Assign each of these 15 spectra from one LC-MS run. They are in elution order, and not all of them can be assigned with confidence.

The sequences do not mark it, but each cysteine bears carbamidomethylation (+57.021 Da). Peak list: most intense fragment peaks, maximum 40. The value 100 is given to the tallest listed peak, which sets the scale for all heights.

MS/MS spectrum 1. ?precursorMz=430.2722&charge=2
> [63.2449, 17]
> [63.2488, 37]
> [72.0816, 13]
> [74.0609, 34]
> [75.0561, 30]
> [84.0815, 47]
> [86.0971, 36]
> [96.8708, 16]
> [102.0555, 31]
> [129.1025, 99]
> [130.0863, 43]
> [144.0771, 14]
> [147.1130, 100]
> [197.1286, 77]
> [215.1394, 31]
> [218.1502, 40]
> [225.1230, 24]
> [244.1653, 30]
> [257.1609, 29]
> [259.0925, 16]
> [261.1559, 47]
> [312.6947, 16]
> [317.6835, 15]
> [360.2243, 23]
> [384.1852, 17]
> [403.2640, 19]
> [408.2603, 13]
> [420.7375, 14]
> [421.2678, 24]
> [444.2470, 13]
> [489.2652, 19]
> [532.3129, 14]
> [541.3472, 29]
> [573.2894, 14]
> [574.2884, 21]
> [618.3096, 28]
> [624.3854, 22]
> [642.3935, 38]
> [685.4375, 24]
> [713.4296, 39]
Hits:
1) RLTGLTAK (60%)
2) RITGLTAK (5%)
These differ only by I and L, which have the same mass.
Marked peaks, assuming the first:
74.0609  imm T
84.0815  imm K-NH3
86.0971  imm L/I
129.1025  y1-H2O+
130.0863  y1-NH3+
147.1130  y1+
218.1502  y2+
312.6947  b6-H2O++
421.2678  prec-H2O++
541.3472  b5+
624.3854  b6-H2O+
642.3935  b6+
685.4375  a7+
713.4296  b7+
Likely interfering peptide: EIEEVGGK [z=2] - y3+ 261.1559, y4+ 360.2243, y5+ 489.2652, y6+ 618.3096

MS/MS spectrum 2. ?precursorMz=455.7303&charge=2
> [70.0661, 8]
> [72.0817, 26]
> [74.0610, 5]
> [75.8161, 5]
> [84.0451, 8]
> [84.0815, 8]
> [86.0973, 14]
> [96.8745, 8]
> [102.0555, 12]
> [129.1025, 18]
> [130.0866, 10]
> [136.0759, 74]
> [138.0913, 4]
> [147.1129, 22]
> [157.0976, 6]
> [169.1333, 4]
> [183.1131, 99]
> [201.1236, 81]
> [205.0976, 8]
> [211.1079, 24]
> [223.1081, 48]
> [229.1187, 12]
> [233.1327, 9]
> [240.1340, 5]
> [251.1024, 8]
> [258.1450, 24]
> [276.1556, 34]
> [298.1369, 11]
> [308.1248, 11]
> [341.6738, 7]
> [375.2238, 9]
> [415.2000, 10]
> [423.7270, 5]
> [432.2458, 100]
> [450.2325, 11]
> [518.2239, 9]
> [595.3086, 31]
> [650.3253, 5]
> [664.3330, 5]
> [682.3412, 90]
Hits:
1) EVSYGVEK (98%)
Formula: C40H63N9O15
Calculated mass: 909.4444 Da
Intensity explained: 77%
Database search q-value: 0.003
Stretches of unproven order: E1-V2
Marked peaks:
72.0817  imm V
84.0451  imm E-H2O
84.0815  imm K-NH3
102.0555  a1+
129.1025  y1-H2O+
130.0866  y1-NH3+
136.0759  imm Y
147.1129  y1+
157.0976  int GV
201.1236  a2+
211.1079  b2-H2O+
223.1081  int SY-CO
229.1187  b2+
251.1024  int SY
258.1450  y2-H2O+
276.1556  y2+
298.1369  b3-H2O+
308.1248  int SYG
341.6738  y6++
375.2238  y3+
432.2458  y4+
518.2239  b5-H2O+
595.3086  y5+
664.3330  y6-H2O+
682.3412  y6+

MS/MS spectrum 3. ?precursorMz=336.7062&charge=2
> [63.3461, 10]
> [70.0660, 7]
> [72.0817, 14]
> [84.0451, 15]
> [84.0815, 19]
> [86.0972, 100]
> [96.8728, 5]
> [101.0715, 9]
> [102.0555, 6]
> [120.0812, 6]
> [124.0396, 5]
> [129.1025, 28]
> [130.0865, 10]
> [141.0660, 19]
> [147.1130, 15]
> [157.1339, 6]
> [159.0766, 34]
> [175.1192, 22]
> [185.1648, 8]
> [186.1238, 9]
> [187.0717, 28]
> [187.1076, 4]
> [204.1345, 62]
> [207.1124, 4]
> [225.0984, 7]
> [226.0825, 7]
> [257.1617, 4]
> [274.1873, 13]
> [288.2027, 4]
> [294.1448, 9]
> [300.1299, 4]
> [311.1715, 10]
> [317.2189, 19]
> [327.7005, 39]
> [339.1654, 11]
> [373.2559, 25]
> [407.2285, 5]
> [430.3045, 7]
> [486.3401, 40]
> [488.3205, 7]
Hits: not identified

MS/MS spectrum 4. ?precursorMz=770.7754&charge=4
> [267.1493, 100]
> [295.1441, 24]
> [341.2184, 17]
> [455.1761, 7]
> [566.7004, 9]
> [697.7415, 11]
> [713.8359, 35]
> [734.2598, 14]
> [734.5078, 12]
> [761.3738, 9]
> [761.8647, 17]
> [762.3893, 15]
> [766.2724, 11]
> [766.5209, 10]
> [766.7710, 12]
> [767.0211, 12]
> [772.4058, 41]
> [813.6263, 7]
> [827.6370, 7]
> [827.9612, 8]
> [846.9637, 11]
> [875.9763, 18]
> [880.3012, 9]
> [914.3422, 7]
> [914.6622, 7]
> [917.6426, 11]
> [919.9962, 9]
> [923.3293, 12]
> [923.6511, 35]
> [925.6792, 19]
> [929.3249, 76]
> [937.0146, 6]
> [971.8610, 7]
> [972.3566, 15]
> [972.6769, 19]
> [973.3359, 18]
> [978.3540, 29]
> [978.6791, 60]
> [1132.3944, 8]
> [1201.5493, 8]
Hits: no confident match

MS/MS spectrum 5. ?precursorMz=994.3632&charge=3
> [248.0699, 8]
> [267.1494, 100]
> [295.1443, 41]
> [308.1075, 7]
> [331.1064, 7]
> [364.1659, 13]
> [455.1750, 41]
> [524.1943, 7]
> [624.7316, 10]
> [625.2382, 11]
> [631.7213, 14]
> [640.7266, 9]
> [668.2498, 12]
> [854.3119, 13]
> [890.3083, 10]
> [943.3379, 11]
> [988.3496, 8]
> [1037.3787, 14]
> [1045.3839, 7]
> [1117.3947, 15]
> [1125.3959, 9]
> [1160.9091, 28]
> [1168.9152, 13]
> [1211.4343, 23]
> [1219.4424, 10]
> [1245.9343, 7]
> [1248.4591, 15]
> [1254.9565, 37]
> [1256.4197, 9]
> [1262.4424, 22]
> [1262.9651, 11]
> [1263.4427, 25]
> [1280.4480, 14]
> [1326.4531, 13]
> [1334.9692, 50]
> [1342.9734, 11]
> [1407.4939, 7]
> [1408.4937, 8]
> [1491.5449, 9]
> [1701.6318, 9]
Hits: no reliable match

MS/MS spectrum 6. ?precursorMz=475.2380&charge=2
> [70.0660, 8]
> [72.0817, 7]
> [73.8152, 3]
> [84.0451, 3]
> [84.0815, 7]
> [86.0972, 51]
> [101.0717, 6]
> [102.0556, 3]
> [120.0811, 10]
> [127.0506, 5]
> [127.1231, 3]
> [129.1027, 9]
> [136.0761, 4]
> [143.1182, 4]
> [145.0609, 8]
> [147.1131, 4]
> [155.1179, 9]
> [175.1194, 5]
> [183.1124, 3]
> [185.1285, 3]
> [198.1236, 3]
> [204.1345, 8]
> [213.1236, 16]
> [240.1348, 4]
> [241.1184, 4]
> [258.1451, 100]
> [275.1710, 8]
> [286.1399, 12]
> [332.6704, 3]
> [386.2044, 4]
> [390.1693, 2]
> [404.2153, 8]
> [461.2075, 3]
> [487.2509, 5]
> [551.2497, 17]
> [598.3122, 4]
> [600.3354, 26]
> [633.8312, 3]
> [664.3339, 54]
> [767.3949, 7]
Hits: unidentified

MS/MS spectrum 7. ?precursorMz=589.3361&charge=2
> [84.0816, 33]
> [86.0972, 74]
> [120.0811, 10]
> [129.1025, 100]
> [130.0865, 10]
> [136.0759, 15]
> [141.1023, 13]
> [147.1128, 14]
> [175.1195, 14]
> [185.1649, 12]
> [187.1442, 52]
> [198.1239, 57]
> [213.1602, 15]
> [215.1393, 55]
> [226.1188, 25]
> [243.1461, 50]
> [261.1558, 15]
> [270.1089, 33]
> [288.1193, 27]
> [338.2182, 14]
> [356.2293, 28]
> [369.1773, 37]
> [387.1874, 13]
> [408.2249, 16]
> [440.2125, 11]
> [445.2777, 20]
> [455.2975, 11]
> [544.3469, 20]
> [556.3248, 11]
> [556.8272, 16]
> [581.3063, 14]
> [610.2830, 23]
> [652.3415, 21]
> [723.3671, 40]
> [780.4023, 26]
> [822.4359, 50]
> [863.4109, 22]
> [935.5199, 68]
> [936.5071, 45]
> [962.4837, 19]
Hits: not identified

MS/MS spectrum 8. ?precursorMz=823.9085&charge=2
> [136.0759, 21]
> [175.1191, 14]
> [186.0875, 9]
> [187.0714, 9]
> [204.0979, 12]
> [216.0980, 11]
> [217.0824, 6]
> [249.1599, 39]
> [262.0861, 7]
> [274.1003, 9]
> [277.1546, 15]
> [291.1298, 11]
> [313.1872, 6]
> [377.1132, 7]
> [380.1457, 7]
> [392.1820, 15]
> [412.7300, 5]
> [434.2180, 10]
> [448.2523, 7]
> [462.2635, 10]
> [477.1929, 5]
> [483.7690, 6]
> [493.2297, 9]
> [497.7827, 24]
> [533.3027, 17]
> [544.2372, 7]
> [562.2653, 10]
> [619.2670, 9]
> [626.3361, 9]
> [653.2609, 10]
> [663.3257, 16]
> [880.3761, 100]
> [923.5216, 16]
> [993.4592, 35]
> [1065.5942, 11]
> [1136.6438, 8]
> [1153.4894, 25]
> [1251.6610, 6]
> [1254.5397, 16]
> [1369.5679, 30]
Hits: unassigned
Part of the spectrum fits: IYDTCIGCTQCVR [z=2] - y1+ 175.1191, b2+ 277.1546, b3+ 392.1820, y3+ 434.2180, b4+ 493.2297, b5+ 653.2609, y5+ 663.3257, y7+ 880.3761, y8+ 993.4592, y9+ 1153.4894, y10+ 1254.5397, y11+ 1369.5679

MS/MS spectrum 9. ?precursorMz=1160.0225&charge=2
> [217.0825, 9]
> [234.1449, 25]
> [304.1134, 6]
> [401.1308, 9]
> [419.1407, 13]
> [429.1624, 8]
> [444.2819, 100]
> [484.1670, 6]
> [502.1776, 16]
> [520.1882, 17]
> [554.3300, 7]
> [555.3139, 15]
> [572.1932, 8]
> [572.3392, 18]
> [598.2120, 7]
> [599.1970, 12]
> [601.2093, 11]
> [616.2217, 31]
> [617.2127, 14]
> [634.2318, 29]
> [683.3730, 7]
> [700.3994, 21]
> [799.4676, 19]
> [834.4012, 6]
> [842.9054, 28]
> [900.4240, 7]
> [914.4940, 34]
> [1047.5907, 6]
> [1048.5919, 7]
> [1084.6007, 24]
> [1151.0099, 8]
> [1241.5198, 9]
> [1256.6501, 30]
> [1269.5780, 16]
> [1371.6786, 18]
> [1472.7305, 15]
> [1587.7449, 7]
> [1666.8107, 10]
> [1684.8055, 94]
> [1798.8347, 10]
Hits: not identified
Part of the spectrum fits: SDTDTNPDTDGDGIDVQQPISK [z=2] - y2+ 234.1449, b3+ 304.1134, b4+ 419.1407, y4+ 444.2819, b5+ 520.1882, y5+ 572.3392, b6+ 634.2318, y6+ 700.3994, y7+ 799.4676, y8+ 914.4940, y10+ 1084.6007, y12+ 1256.6501, y13+ 1371.6786, y14+ 1472.7305, y15+ 1587.7449, y16+ 1684.8055, y17+ 1798.8347

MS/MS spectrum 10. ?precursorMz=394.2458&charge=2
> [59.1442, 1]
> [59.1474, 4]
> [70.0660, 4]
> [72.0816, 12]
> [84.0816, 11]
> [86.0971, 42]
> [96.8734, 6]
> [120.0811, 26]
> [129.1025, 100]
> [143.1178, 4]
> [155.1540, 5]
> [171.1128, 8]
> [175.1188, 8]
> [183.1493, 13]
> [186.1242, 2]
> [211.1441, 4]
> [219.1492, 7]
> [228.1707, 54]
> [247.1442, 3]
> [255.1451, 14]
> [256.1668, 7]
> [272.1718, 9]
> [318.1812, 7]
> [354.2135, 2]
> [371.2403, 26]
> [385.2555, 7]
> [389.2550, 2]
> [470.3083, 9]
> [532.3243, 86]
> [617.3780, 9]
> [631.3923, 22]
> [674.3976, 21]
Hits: not identified

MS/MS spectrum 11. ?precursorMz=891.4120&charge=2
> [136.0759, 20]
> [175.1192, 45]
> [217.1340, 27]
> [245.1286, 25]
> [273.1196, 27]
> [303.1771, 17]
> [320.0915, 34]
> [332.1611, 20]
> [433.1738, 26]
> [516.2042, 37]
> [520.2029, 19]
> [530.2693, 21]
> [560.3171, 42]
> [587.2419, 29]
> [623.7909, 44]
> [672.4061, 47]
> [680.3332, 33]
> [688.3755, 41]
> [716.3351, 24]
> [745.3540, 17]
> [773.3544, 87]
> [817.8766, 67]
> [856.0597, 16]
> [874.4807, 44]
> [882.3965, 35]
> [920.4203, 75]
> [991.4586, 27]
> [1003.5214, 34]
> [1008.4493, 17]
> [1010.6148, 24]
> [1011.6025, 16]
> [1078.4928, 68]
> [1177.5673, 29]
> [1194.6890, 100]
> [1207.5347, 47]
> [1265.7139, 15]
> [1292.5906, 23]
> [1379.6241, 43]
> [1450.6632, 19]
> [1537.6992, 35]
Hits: unidentified

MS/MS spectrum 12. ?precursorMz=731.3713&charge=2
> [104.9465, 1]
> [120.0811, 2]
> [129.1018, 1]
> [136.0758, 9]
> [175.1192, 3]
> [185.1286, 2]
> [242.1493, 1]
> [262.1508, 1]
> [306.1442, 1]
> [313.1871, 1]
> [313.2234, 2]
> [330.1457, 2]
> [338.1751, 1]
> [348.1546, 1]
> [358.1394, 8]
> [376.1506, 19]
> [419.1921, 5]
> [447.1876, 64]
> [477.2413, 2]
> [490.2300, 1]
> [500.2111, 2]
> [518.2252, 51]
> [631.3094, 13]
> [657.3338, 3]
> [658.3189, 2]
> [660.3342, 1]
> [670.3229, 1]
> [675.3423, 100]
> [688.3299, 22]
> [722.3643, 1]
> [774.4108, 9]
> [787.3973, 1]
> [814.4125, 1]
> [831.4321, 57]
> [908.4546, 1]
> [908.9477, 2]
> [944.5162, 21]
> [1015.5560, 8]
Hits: no confident match

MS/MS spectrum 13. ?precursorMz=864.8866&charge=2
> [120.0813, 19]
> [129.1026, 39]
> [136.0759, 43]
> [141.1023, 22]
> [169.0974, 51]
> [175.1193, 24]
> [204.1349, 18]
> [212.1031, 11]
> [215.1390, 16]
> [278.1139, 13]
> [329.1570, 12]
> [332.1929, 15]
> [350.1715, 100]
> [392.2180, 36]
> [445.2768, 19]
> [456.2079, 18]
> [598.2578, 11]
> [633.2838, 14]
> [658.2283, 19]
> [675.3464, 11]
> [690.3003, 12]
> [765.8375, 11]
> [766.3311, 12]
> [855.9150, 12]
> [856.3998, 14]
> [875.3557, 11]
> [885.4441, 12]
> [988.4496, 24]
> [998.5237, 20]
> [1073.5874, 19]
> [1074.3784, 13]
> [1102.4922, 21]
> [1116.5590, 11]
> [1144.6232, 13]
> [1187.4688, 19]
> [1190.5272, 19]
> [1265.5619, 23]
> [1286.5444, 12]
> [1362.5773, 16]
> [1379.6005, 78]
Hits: no peptide assigned

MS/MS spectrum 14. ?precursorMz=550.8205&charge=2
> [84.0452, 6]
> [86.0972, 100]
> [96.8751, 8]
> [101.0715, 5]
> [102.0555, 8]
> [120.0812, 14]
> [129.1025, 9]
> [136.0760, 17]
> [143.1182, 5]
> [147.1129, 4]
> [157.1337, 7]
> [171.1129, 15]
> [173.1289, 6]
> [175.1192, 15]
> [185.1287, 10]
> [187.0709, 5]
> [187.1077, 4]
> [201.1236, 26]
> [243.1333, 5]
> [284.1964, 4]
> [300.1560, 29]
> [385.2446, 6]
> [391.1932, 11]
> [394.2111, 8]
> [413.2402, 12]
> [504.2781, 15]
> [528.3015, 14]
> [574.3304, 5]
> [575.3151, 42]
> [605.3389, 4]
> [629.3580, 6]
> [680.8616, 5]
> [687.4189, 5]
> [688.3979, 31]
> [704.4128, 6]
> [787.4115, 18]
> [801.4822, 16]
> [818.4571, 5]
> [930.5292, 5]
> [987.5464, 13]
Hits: no reliable match

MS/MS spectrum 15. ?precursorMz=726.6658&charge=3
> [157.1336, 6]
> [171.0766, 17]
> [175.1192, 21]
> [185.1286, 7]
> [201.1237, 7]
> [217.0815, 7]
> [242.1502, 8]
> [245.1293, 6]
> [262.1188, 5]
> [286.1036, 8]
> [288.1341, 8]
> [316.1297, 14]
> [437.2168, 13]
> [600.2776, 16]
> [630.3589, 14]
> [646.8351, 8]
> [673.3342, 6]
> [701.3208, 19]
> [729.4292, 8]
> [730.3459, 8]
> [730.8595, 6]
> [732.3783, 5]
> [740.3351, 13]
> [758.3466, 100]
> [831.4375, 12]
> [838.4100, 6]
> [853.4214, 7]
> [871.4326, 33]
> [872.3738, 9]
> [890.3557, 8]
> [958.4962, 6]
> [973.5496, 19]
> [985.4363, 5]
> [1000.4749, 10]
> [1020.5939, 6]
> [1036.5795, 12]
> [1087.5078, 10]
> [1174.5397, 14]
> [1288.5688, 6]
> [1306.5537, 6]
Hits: no reliable match
Part of the spectrum fits: AGISAGDCASLSSEIGTYFDR [z=3] - y1+ 175.1192, b3+ 242.1502, y3+ 437.2168, y4+ 600.2776, y5+ 701.3208, y6+ 758.3466, y7+ 871.4326, y8+ 1000.4749, y9+ 1087.5078, y10+ 1174.5397, b14+ 1306.5537

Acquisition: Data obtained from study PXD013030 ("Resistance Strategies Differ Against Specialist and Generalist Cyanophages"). Sample details: organism: Synechococcus; treatment: cyanophage infection. Proteins were subjected to digestion with trypsin. Fragment spectra were generated by HCD and measured on Q Exactive.